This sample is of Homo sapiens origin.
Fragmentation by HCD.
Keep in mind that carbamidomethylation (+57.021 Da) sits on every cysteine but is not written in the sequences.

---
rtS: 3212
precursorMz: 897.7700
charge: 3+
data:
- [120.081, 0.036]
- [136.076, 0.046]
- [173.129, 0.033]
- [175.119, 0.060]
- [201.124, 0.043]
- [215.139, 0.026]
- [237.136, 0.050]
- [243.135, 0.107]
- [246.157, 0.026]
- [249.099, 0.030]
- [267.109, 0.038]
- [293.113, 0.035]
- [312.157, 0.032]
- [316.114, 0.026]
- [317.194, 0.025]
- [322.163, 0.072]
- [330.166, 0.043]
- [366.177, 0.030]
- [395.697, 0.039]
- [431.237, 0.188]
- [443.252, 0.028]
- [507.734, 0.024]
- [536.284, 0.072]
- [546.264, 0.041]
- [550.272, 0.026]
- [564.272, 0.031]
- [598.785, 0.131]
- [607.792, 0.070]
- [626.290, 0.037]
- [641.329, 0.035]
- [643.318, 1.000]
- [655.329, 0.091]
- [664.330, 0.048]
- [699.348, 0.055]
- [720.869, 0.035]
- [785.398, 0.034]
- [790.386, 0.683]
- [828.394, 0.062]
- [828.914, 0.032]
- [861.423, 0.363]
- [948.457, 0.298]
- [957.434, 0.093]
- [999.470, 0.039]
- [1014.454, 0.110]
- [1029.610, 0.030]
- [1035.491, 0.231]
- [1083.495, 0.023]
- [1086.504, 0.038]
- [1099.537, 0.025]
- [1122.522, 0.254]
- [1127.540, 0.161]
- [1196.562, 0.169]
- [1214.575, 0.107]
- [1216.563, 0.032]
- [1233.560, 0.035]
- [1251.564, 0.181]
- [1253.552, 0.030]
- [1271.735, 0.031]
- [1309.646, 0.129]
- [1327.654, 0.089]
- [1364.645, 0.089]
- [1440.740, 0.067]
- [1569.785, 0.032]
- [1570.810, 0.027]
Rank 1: VHEGIYEEGISILESSSAFPDNAAR 0.99
Formula: C117H179N31O42
Precursor mass error: +2.1 ppm
Explained intensity: 95%
Observed mass: 2690.288 Da
Order taken from the database: V1-H2, G4-I5
Marked peaks:
  643.318 y6
  790.386 y7
  861.423 y8
  948.457 y9
  1122.522 y11
  1035.491 y10
  431.237 y4
  1251.564 y12
  1196.562 b11-H2O
  1127.540 b10
  598.785 b11-H2O^2+
  1309.646 b12-H2O
  1014.454 b9
  1214.575 b11
  243.135 internal LE
  957.434 b8
  655.329 b12-H2O^2+
  1364.645 y13
  1327.654 b12
  322.163 y6^2+
  536.284 b5
  607.792 b11^2+
  1440.740 b13
  828.394 b7
  175.119 y1
  699.348 b6
  237.136 b2
  664.330 b12^2+
  136.076 immonium Y
  330.166 internal LES
  201.124 internal IS
  546.264 y5
  395.697 y7^2+
  267.109 internal HE
  626.290 y12^2+
  120.081 immonium F
  1233.560 y12-H2O
  720.869 b13^2+
  293.113 internal YE
  785.398 b14^2+
  173.129 internal IS-CO
  312.157 internal LES-H2O
  828.914 b15^2+
  1569.785 b14
  564.272 b10^2+
  366.177 b3
  249.099 internal HE-H2O
  443.252 internal SILE
  246.157 y2
  316.114 internal EEG
  215.139 internal LE-CO
  317.194 y3
  507.734 b9^2+